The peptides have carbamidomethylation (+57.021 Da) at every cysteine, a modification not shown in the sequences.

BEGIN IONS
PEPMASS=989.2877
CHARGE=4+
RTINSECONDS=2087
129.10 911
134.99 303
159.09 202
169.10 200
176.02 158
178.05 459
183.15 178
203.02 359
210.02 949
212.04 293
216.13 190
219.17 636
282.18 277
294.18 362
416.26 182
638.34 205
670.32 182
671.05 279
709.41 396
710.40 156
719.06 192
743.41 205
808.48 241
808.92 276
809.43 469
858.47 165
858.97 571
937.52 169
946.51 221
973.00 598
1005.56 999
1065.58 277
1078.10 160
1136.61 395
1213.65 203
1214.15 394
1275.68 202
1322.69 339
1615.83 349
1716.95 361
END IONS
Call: NSKPEAGARPPAVPIMVNDPPVPALLWAQEVGHVLAGR
Conf.: 90%
Calculated mass: 3953.1098 Da
Precursor error: +3.0 ppm
Matched intensity: 55%
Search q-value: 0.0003
From protein: Seipin (Bscl2, A0A0R4J225)
Organism: Mus musculus
Precursor neutral mass: 3953.122 Da
Order not shown by the fragments: N1-V13, P14-I15, N18-D19, P20-V22, P23-L26, G32-V34, L35-R38
Fragment annotation: 159.09 is immonium W; 169.10 is int PA; 216.13 is int SK; 282.18 is int PAL; 294.18 is int PPV; 416.26 is y4; 638.34 is b13(2+); 670.32 is int PIMVND; 709.41 is y7; 743.41 is b15(2+); 808.48 is y8; 808.92 is b16(2+); 809.43 is b16(2+) M+1; 858.47 is b17(2+); 858.97 is y16(2+); 937.52 is y9; 973.00 is b19(2+); 1005.56 is y19(2+); 1065.58 is y10; 1136.61 is y11; 1275.68 is b13; 1322.69 is y12; 1716.95 is y16

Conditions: The sample was sourced from Mus musculus. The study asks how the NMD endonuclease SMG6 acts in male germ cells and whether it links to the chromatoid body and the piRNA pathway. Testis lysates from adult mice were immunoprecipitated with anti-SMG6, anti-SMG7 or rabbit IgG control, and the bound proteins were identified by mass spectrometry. The sample: material: testis lysate; treatment: immunoprecipitation with anti-SMG7. Proteins were proteolysed with trypsin. The instrument was LTQ Orbitrap Elite, and the fragmentation method was HCD.